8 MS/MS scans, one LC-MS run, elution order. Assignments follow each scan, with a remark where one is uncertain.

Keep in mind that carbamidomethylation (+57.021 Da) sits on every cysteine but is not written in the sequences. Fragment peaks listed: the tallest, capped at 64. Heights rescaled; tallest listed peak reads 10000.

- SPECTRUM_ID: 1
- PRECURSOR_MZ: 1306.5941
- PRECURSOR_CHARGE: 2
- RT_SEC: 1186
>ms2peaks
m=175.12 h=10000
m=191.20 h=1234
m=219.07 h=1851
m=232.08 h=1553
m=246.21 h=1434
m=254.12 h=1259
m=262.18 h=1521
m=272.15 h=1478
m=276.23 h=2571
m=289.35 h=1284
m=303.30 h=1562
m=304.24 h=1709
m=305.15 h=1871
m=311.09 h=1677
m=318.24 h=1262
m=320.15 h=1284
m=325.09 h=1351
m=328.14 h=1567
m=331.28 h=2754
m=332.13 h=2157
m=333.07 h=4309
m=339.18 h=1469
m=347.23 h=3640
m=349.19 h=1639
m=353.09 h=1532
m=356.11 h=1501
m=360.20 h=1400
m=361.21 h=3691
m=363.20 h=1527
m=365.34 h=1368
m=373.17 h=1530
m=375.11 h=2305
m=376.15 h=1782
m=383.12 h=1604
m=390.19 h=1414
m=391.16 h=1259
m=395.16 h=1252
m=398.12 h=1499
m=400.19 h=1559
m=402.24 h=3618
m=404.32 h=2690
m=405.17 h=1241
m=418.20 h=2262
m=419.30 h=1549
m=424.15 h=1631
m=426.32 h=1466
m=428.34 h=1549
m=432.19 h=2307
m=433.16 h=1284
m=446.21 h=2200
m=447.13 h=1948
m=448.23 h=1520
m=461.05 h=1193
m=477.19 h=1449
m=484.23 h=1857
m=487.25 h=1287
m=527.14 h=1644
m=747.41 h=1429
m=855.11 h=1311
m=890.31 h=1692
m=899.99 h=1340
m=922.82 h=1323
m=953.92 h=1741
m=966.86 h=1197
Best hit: DGMGARVTASHTTAMHSYNGAYASR (prob. 55%)
Marked peaks: 175.12 y1, 262.18 y2, 276.23 a3, 304.24 b3, 333.07 y3, 361.21 b4, 432.19 b5

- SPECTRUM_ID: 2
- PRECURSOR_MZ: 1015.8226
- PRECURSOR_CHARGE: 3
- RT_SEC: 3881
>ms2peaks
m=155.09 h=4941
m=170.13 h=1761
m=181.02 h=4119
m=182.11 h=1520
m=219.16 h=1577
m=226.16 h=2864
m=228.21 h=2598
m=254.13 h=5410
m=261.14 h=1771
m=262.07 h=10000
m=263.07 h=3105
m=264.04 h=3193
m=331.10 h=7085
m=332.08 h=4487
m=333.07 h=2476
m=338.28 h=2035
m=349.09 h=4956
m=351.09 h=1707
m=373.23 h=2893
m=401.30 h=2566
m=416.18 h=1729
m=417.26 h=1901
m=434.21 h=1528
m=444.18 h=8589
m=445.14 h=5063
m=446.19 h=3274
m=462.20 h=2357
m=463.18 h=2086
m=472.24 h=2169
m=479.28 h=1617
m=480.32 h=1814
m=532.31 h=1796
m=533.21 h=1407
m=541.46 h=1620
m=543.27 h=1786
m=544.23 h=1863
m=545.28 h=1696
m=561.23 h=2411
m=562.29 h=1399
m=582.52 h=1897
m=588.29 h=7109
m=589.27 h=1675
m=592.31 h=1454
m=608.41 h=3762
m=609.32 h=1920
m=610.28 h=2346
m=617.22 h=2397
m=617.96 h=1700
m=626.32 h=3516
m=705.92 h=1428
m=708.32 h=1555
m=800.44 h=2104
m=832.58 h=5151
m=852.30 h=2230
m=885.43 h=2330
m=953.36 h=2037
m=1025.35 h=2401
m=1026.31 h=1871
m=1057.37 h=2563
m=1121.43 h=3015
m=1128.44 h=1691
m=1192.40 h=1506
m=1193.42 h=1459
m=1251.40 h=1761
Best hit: VQSGTHGNATQTSIPGVFAAGDVM[+15.9949]DHIYR (prob. 90%)
Theoretical neutral mass: 3044.4410 Da
Precursor mass error: +1.6 ppm
Matched intensity: 22%
Order not shown by the fragments: V1-Q2, S3-H6, G7-A9, T12-I14, P15-V17, F18-A19, G21-D25, Y28-R29
Marked peaks: 226.16 y3^2, 228.21 b2, 338.28 y2, 434.21 y3-NH3, 541.46 b11^2, 561.23 y9^2, 588.29 y4, 589.27 y4 M+1, 610.28 b6, 705.92 y12^2, 832.58 y15^2, 852.30 b9, 953.36 b10, 1121.43 y9, 1192.40 y10

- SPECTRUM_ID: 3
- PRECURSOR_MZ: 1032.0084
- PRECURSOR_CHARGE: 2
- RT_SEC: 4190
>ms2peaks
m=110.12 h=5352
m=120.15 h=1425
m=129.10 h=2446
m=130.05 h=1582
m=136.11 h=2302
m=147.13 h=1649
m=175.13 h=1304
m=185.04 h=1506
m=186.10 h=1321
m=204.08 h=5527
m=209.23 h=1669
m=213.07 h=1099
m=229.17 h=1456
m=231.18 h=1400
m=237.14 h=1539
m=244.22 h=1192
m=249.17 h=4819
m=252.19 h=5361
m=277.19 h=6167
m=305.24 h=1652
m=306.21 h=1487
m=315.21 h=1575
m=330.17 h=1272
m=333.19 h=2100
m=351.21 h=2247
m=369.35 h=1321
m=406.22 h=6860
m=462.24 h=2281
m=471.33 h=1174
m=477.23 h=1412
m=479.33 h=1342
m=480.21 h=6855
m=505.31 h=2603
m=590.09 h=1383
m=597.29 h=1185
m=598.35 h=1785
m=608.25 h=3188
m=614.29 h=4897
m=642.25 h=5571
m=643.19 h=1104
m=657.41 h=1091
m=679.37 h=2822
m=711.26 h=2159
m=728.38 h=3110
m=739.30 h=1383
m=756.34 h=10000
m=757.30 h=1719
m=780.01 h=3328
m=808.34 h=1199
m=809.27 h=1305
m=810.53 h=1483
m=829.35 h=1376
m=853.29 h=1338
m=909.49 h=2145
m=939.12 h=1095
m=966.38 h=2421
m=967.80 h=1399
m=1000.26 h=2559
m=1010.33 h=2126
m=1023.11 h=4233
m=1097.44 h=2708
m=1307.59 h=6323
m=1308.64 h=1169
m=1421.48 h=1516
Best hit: YIEVHNPLSTTEAQFEGK (prob. 99%)
Theoretical neutral mass: 2062.0007 Da
Precursor mass error: +0.7 ppm
Matched intensity: 71%
Order not shown by the fragments: Y1-I2
Marked peaks: 110.12 immonium H, 120.15 immonium F, 129.10 y1-H2O, 147.13 y1, 204.08 y2, 249.17 a2, 277.19 b2, 315.21 y3-H2O, 333.19 y3, 406.22 b3, 462.24 y4-H2O, 477.23 a4, 480.21 y4, 505.31 b4, 608.25 y5, 614.29 a5, 642.25 b5, 643.19 b5 M+1, 679.37 y6, 711.26 y13^2, 728.38 a6 or b13^2, 739.30 b6-NH3, 756.34 b6, 757.30 b6 M+1, 780.01 y14^2, 808.34 y7, 829.35 y15^2, 853.29 b7, 909.49 y8, 966.38 b8, 1010.33 y9, 1023.11 precursor-H2O^2, 1097.44 y10, 1307.59 y12, 1308.64 y12 M+1

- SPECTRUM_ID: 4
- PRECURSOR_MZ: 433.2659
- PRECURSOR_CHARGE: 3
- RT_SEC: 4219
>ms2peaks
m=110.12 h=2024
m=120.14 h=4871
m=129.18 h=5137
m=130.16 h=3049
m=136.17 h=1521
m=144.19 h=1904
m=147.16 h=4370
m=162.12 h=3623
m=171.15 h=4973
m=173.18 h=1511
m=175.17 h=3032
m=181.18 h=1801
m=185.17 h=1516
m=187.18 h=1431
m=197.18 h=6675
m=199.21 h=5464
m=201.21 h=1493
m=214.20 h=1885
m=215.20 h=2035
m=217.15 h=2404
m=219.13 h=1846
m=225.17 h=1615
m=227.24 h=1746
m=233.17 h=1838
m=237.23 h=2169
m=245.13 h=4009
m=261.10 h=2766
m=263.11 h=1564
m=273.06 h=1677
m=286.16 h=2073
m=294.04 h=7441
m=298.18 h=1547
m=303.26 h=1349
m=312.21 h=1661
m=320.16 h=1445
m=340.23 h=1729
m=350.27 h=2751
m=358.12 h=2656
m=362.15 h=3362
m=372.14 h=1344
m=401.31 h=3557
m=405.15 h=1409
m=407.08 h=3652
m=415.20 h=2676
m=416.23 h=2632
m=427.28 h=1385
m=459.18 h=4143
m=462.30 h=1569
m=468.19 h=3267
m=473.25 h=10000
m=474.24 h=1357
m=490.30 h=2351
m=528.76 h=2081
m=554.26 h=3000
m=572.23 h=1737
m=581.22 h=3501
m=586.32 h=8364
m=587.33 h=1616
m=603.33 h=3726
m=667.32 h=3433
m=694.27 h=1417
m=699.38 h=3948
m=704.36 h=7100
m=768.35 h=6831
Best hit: QLDEILLGLKR (prob. 99%)
Theoretical neutral mass: 1296.7765 Da
Precursor mass error: -0.5 ppm
Matched intensity: 27%
Organism: Salmonella phage
Order not shown by the fragments: Q1-L2, D3-E4, G8-L9
Marked peaks: 175.17 y1, 237.23 y4^2, 286.16 y2-NH3, 294.04 y5^2, 303.26 y2, 350.27 y6^2, 407.08 y7^2, 427.28 precursor-H2O^3, 473.25 y4, 474.24 y4 M+1, 528.76 y9^2, 586.32 y5, 587.33 y5 M+1, 699.38 y6

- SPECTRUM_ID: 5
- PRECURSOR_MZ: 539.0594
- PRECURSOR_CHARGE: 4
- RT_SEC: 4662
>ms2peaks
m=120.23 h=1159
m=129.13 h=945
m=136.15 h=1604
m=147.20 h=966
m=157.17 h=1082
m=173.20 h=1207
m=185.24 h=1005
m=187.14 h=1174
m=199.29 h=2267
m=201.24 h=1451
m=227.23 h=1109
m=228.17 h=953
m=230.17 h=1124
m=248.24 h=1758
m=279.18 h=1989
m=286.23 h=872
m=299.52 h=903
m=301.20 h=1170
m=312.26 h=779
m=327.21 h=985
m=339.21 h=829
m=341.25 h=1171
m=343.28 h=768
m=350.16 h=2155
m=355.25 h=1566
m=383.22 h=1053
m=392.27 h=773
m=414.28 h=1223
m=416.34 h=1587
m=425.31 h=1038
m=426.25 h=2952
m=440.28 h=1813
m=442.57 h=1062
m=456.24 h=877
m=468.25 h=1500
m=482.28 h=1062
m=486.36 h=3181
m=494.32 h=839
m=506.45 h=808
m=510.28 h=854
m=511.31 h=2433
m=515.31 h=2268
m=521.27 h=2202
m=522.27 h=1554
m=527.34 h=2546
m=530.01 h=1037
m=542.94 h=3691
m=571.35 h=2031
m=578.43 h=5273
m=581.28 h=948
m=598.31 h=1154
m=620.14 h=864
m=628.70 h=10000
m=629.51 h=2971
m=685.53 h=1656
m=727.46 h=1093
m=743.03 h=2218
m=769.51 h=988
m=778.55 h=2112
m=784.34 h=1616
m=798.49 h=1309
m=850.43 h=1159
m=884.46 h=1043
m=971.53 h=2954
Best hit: LLDNAAADLTAISGQKPLITK (prob. 99%)
Theoretical neutral mass: 2152.2103 Da
Precursor mass error: -0.9 ppm
Matched intensity: 44%
Order not shown by the fragments: D3-N4, G14-K16, P17-I19
Marked peaks: 147.20 y1, 227.23 b2, 248.24 y2, 286.23 y5^2, 343.28 y3-H2O, 456.24 b4, 486.36 y9^2, 527.34 b5, 542.94 y10^2, 571.35 y5, 578.43 y11^2, 581.28 b6-NH3, 598.31 b6, 628.70 y12^2, 685.53 y13^2, 743.03 y14^2, 778.55 y15^2, 784.34 b8, 884.46 y8, 971.53 y9

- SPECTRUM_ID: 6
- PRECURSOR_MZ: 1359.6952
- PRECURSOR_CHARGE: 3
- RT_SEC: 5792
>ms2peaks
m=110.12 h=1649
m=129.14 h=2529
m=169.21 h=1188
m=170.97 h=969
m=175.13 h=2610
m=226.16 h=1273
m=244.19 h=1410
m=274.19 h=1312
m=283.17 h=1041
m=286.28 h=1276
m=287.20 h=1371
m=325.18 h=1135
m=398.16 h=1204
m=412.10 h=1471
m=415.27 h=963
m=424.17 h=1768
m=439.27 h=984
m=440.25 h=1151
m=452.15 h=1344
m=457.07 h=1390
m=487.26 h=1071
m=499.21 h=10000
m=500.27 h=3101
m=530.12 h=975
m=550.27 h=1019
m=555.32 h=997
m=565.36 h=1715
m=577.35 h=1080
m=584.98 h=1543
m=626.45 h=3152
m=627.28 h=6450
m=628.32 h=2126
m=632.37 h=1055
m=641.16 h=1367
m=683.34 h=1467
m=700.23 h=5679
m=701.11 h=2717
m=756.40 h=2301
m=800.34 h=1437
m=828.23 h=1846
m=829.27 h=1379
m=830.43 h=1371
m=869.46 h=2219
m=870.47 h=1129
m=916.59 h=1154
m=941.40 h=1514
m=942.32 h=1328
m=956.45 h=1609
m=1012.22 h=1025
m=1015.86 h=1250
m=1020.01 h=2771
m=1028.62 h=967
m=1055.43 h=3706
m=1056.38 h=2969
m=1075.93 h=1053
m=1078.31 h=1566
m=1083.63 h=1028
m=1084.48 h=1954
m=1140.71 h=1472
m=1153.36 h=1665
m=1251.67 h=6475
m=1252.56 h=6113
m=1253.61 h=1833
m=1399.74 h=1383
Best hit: GLDGNKDQSYFLYTLGHEQIAQSLFPVGELEKPQVR (prob. 99%)
Theoretical neutral mass: 4076.0643 Da
Precursor mass error: -0.1 ppm
Matched intensity: 62%
Order not shown by the fragments: G1-L2, D3-N5, K6-D7, S9-Y10, F11-G16, H17-I20, A21-F25, P26-V27, G28-E29, P33-Q34
Marked peaks: 110.12 immonium H, 170.97 b2, 175.13 y1, 274.19 y2, 457.07 b5, 499.21 y4, 500.27 y4 M+1, 626.45 y11^2, 627.28 y5, 628.32 y5 M+1, 700.23 b7, 701.11 b7 M+1, 756.40 y6, 800.34 a8 or y14^2, 828.23 b8, 869.46 y7, 870.47 y7 M+1, 1020.01 b18^2 or y18^2, 1055.43 y9, 1056.38 y9 M+1, 1078.31 b10, 1084.48 y19^2 or b19^2, 1140.71 b20^2, 1153.36 y20^2, 1251.67 y11, 1252.56 y11 M+1

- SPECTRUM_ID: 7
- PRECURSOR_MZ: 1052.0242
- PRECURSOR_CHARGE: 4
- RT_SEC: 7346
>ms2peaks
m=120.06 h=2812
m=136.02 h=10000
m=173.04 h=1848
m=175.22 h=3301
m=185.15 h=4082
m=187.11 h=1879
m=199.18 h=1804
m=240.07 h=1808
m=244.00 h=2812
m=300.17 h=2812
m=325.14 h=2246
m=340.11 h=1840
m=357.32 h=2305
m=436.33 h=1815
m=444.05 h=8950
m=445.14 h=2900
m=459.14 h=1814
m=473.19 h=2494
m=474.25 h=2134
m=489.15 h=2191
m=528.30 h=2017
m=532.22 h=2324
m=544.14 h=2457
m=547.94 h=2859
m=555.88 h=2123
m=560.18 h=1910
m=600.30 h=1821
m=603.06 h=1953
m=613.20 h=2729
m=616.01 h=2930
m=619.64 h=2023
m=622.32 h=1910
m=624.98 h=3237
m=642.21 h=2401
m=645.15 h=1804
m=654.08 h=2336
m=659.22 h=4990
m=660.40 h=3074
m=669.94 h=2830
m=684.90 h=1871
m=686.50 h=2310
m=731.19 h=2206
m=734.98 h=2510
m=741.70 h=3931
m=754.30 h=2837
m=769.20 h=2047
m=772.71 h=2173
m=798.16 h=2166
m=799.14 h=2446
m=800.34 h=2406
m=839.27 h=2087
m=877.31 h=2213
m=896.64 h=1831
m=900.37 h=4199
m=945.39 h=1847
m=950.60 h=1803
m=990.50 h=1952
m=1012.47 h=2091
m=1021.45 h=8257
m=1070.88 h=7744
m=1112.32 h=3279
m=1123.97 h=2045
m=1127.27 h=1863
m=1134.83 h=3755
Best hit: QFGPFVSDYAILYGYSQQVNQAMDSGLRPVVDSVNAIR (prob. 90%)
Theoretical neutral mass: 4204.0688 Da
Precursor mass error: -0.3 ppm
Matched intensity: 34%
Order not shown by the fragments: Q1-A10, I11-Q17, N20-Q21, A22-D24, S25-D32, S33-V34, N35-I37
Marked peaks: 120.06 immonium F, 136.02 immonium Y, 175.22 y1, 473.19 y4, 560.18 b5-NH3, 642.21 y6-NH3, 659.22 y6, 669.94 y12^2 or b12^2, 741.70 y14^2, 900.37 y17^2, 1021.45 y19^2, 1070.88 y20^2, 1112.32 b10, 1134.83 y21^2

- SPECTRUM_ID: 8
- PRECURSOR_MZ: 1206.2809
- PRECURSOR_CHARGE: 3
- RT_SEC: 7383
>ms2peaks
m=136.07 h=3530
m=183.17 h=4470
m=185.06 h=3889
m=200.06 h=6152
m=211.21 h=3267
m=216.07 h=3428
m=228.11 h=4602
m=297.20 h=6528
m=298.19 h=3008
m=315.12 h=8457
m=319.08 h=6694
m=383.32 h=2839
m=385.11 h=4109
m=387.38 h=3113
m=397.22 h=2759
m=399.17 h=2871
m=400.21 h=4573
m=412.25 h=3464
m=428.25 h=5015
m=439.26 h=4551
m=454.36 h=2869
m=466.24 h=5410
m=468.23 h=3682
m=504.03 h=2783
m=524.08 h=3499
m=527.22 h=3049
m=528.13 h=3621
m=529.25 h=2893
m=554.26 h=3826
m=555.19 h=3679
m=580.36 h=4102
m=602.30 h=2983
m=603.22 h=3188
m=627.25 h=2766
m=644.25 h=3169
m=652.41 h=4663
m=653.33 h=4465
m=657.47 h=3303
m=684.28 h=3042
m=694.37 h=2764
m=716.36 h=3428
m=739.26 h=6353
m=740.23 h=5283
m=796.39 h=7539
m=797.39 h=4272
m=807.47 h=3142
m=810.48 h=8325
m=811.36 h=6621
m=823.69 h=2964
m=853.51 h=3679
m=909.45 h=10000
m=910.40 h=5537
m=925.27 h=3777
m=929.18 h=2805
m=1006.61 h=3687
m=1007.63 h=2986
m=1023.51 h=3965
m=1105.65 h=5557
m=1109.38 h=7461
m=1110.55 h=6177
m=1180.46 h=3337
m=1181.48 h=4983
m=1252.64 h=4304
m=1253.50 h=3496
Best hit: DNRPVTLPIVFADM[+15.9949]PDLAQQQAASIVASWFGSR (prob. 90%)
Theoretical neutral mass: 3615.8144 Da
Precursor mass error: +1.8 ppm
Matched intensity: 36%
Order not shown by the fragments: D1-L7, P8-I9, A12-A22, S24-I25, G31-R33
Marked peaks: 319.08 y3, 399.17 b7^2, 466.24 y4, 504.03 b9^2, 627.25 b11^2, 652.41 y5, 739.26 y6, 796.39 b7, 797.39 b7 M+1, 810.48 y7, 909.45 y8, 1006.61 b9, 1007.63 b9 M+1, 1105.65 b10, 1109.38 y10, 1110.55 y10 M+1, 1180.46 y11, 1252.64 b11, 1253.50 b11 M+1

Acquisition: Material from Salmonella phage SPN3US was analysed. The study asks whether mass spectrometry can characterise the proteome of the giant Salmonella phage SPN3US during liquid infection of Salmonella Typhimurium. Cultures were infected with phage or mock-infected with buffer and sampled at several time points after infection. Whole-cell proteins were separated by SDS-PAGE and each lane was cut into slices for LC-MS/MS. Recorded for this sample: material: cells; medium: M9CA medium with glucose. Enzymatic digestion was performed using trypsin. Instrument for these spectra: Orbitrap Fusion Lumos. Fragments were measured at unit resolution, so match them within 0.5 m/z.